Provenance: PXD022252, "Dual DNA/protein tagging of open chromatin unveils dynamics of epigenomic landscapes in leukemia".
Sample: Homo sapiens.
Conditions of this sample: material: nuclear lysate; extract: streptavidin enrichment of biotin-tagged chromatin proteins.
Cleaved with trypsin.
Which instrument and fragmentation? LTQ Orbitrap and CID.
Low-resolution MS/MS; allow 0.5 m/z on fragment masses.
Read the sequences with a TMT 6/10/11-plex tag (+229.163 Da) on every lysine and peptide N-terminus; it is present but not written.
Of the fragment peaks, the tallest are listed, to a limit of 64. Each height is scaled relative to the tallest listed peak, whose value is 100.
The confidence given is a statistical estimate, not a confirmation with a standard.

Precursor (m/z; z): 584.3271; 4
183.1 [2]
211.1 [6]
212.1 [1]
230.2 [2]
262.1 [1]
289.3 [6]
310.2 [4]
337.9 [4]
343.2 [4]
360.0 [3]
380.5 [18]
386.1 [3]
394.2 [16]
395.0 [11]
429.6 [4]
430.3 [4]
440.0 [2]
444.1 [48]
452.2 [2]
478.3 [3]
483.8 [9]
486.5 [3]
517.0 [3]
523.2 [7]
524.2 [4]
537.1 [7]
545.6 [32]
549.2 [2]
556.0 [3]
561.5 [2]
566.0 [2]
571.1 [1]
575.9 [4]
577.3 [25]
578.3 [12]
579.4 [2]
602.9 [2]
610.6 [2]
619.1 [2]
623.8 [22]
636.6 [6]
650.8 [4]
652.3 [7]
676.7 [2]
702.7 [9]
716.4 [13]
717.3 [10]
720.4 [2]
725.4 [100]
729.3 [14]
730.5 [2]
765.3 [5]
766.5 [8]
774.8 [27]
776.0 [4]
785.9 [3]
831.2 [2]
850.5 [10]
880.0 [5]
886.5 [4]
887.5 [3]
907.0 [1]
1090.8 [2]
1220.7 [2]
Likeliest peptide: IPHPLVPFDGPGLELHRPN, probability 0.99
Modified residues: only the fixed ones | Chemical formula: C106[13C]4H169N28[15N]O27 | Theoretical neutral mass: 2333.2847 Da | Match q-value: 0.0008 | Protein: PHD finger protein 3 (PHF3, Q92576) | Neutral mass: 2333.279 Da | Residues the ladder does not order: P2-H3, P4-L5, P7-D9, G10-L13, E14-L15, P18-N19
Explained peaks: 386.1 = y3; 523.2 = y4; 765.3 = y6; 545.6 = y10(2+); 483.8 = y13(3+); 774.8 = y14(2+); 343.2 = b1; 577.3 = b3; 289.3 = b3(2+); 394.2 = b5(2+); 886.5 = b6; 444.1 = b6(2+); 623.8 = b9(2+); 702.7 = b17(3+); 578.3 = b3 13C